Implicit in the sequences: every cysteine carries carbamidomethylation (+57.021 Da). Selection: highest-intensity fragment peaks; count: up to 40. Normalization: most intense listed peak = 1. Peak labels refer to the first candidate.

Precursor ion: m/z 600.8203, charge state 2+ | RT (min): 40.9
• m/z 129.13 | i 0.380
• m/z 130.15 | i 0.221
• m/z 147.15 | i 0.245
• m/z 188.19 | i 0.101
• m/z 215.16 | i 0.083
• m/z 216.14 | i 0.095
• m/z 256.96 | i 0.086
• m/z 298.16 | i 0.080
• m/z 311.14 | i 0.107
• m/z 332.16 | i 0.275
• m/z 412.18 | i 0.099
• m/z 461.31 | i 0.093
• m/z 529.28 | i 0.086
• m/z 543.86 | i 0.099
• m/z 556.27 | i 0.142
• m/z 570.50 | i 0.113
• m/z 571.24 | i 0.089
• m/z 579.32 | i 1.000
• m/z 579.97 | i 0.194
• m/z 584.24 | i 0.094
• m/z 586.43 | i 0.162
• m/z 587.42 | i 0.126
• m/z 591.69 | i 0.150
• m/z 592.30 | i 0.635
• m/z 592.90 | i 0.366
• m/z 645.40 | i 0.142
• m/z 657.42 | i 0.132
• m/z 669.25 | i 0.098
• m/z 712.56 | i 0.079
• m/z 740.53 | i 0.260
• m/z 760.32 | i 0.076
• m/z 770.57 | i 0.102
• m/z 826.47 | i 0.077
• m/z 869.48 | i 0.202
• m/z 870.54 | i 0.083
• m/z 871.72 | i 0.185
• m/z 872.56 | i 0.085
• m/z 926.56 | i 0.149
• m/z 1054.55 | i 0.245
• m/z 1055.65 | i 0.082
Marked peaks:
ion	m/z
y1-H2O	129.13
y1	147.15
y3	332.16
y4	461.31
y10^2	543.86
b5	556.27
prec-H2O^2	591.69
y6	645.40
a7	712.56
b7	740.53
y7	760.32
b8	869.48
b8 13C	870.54
b9	926.56
b10	1054.55
b10 13C	1055.65
First choice: [Carbamyl]-AGLRDLAEGQK - likely, 80%
Measured neutral mass: 1199.626 Da

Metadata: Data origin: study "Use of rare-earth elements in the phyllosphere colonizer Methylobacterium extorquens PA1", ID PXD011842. Species of origin: Methylorubrum extorquens PA1. The sample: strain: PA1; material: bacterial cells; setting: in planta (Arabidopsis thaliana phyllosphere). Digestion: trypsin. The spectra come from Orbitrap Fusion, and fragmentation was by HCD. MS2 resolution: low (0.5 m/z tolerance).